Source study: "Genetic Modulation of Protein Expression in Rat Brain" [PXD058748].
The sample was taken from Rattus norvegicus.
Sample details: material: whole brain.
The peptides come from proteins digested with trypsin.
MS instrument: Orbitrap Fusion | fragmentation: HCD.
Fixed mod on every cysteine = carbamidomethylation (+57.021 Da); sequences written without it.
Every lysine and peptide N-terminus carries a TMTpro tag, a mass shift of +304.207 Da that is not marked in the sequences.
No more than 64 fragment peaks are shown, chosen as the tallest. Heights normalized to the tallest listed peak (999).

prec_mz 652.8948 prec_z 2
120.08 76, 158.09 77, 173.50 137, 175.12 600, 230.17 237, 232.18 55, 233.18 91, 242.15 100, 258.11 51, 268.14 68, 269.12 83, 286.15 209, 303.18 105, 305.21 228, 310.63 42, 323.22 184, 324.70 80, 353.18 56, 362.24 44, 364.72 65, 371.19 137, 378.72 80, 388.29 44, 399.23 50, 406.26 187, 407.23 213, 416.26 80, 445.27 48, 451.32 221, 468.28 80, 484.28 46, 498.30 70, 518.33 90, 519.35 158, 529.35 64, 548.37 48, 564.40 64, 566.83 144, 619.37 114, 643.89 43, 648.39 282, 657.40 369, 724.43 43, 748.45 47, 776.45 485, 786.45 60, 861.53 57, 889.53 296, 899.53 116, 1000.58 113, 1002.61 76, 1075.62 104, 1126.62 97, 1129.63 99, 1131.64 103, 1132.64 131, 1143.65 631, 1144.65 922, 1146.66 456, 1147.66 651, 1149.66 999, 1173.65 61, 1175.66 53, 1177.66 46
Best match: TLEQLIQR, very high, 99%
Elemental formula: C51[13C]7H102N14[15N]2O17
Error: -2.6 ppm
Bonds covered: 7 of 7
Species: Rattus norvegicus
Order not fixed by the main ion series: none
Assigned peaks:
120.08 76 (?), 158.09 77 (y_1-NH3), 173.50 137 (?), 175.12 600 (y_1), 230.17 237 (?), 232.18 55 (?), 233.18 91 (?), 242.15 100 (?), 258.11 51 (?), 268.14 68 (?), 269.12 83 (?), 286.15 209 (y_2-NH3), 303.18 105 (y_2), 305.21 228 (intact tag), 310.63 42 (?), 323.22 184 (?), 324.70 80 (?), 353.18 56 (int. LEQ-H2O), 362.24 44 (?), 364.72 65 (?), 371.19 137 (int. LEQ), 378.72 80 (?), 388.29 44 (?), 399.23 50 (y_3-NH3), 406.26 187 (b_1), 407.23 213 (?), 416.26 80 (y_3), 445.27 48 (?), 451.32 221 (?), 468.28 80 (?), 484.28 46 (int. LEQL), 498.30 70 (?), 518.33 90 (?), 519.35 158 (b_2), 529.35 64 (y_4), 548.37 48 (?), 564.40 64 (?), 566.83 144 (?), 619.37 114 (?), 643.89 43 (precursor-H2O(2+)), 648.39 282 (b_3), 657.40 369 (y_5), 724.43 43 (?), 748.45 47 (a_4), 776.45 485 (b_4), 786.45 60 (y_6), 861.53 57 (a_5), 889.53 296 (b_5), 899.53 116 (y_7), 1000.58 113 (?), 1002.61 76 (b_6), 1075.62 104 (?), 1126.62 97 (?), 1129.63 99 (?), 1131.64 103 (?), 1132.64 131 (?), 1143.65 631 (?), 1144.65 922 (?), 1146.66 456 (?), 1147.66 651 (?), 1149.66 999 (?), 1173.65 61 (?), 1175.66 53 (?), 1177.66 46 (?)